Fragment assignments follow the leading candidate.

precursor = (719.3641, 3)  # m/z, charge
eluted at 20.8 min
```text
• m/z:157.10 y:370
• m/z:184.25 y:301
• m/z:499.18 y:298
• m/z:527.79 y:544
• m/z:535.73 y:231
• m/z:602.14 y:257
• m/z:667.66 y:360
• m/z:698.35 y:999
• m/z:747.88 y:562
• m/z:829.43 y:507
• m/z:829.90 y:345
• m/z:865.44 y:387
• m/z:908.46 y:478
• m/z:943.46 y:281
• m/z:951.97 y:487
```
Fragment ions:
y(9)(2+)	527.79
y(12)(2+) +PED	698.35
y(13)(2+) +V	747.88
y(14)(2+) +Y	829.43
y(16)(2+) +SA	908.46
y(17)(2+) +S	951.97
b(2) +GV	157.10
y(17)-NH3(2+)	943.46
Interpretation: GVPSSAYVPEDERPKPANSR - high
PTMs: none
Monoisotopic mass: 2155.0658 Da
Explained intensity: 66%
Bonds covered: 7 of 19
Taxon: Aspergillus brasiliensis
Neutral mass: 2155.070 Da
Order not fixed by the main ion series: G1-V2, S5-A6, P9-D11, E12-R20

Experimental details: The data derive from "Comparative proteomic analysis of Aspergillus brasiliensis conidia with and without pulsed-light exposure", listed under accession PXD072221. The sample material stems from Aspergillus brasiliensis CBS 101740. Conditions of this sample: strain: CBS 101740; material: conidia; treatment: pulsed light; dose: 1.24 J/cm2. The sample was digested using trypsin. What were the spectra measured on? Q Exactive HF.